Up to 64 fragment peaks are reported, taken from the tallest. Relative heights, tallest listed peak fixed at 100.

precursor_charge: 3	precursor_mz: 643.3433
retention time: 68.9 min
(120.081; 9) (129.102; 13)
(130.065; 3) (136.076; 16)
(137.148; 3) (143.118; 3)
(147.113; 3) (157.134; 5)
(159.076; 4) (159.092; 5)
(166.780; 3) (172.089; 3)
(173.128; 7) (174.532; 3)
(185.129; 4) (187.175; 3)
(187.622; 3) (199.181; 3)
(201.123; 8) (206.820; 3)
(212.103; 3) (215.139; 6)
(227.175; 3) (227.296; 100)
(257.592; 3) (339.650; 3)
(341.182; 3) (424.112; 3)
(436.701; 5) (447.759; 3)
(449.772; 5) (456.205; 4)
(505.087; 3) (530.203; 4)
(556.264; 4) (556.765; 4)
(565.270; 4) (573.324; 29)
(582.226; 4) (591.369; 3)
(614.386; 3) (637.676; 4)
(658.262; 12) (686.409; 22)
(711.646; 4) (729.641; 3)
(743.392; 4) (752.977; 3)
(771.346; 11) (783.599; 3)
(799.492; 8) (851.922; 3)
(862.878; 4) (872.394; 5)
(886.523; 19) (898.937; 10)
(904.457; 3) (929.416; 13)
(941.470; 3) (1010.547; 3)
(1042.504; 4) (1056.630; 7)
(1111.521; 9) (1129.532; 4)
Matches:
1. C(+57.02)RPDQ(+0.98)LTGLSLLPLSEK [more likely than not, 65%]
Neutral mass: 1927.008 Da
Annotation: 129.102 y1-H2O | 147.113 y1 | 436.701 b7++ | 456.205 b8-H2O++ | 556.264 b10-H2O++ | 556.765 b10-H2O++ iso1 | 565.270 b10++ | 573.324 y5 | 658.262 b5 | 686.409 y6 | 771.346 b6 | 799.492 y7 | 872.394 b7 | 886.523 y8 | 929.416 b8 | 1042.504 b9 | 1056.630 y10 | 1111.521 b10-H2O | 1129.532 b10

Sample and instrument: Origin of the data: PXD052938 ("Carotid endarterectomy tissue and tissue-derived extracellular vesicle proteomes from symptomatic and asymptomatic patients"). The sample analysed here came from Homo sapiens. Enzyme used for proteolysis: trypsin. Instrument: Orbitrap Exploris 480, HCD.